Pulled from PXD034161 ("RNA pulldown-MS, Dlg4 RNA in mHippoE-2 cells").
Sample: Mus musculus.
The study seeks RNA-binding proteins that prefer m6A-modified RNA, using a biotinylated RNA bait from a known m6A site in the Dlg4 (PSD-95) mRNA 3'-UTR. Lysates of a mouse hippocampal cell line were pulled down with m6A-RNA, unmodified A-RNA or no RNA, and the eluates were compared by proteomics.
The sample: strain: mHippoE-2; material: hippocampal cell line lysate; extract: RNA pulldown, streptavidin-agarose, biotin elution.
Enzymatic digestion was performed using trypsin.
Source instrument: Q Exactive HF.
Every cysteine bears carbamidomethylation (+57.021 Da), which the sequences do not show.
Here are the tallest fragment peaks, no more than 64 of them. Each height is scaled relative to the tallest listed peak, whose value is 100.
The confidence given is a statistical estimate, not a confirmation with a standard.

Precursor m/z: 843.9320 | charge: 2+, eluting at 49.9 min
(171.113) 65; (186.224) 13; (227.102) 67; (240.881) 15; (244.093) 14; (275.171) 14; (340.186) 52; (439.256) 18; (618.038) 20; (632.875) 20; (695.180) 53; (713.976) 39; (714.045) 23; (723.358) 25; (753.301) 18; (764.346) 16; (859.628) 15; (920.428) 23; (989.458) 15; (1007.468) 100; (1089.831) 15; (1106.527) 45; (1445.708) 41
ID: VAAPEIVSGVSGESEQK
Posterior probability: 90%
Calculated mass: 1685.8472 Da | Mass error: +1.3 ppm | Explained intensity: 66% | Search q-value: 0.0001 | Protein: Nuclear valosin-containing protein-like (Nvl, Q9DBY8) | Residues: 328-344 | Taxon: Mus musculus | Order not fixed by the main ion series: V1-A2, P4-I6, G9-V10, S11-E15, Q16-K17
Matched peaks: {"1007.468": "y10", "227.102": "PE internal", "171.113": "b2", "340.186": "PEI internal", "1106.527": "y11", "1445.708": "y14", "723.358": "y14++", "920.428": "y9", "439.256": "PEIV internal", "764.346": "y7", "989.458": "y10-H2O", "275.171": "y2"}